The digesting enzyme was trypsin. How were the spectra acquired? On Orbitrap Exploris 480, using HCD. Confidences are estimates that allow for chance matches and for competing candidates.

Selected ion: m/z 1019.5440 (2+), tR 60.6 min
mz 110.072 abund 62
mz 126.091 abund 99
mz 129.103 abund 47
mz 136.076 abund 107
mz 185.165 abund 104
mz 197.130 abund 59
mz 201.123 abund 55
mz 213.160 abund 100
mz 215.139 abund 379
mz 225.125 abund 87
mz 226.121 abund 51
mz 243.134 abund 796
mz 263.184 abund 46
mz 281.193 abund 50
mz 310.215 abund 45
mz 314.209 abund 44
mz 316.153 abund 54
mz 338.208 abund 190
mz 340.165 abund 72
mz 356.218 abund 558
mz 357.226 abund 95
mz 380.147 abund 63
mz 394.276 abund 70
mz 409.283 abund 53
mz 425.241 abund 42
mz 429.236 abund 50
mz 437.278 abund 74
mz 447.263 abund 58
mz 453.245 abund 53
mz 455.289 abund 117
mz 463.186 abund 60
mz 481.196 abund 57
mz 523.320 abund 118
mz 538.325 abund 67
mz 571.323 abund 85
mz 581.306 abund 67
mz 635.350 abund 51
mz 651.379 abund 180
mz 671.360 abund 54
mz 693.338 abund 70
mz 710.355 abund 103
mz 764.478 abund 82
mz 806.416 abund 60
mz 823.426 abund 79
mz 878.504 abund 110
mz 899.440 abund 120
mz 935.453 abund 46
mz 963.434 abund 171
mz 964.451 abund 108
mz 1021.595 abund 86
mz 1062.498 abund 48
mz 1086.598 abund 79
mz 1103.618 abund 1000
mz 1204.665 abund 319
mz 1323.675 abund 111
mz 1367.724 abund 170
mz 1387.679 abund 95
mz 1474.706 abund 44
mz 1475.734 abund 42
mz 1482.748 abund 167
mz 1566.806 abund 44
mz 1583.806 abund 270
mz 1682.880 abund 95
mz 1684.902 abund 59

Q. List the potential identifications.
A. EIIVTDYTPQNLQELQK(+6)
Estimated confidence: near certain

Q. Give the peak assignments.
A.
  1103.618 y9
  243.134 b2
  356.218 b3
  215.139 a2
  1204.665 y10
  1583.806 y13
  338.208 b3-H2O
  651.379 y5
  1367.724 y11
  1482.748 y12
  523.320 y4
  455.289 b4
  878.504 y7
  136.076 Imm-Y
  185.165 int(IV-CO)
  213.160 int(IV)
  1682.880 y14
  225.125 b2-H2O
  1086.598 y9-NH3
  437.278 b4-H2O
  340.165 int(PQN)
  394.276 y3
  538.325 b5-H2O
  581.306 int(PQNLQ)
  380.147 int(TDY)
  481.196 int(TDYT)
  201.123 int(VT)
  671.360 b6
  316.153 int(VTD)
  453.245 int(PQNL)
  226.121 int(PQ)
  281.193 y2
  429.236 int(IVTD)
  314.209 int(IVT)

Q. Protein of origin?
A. Indolethylamine N-methyltransferase (Inmt, P40936), residues 81 to 97.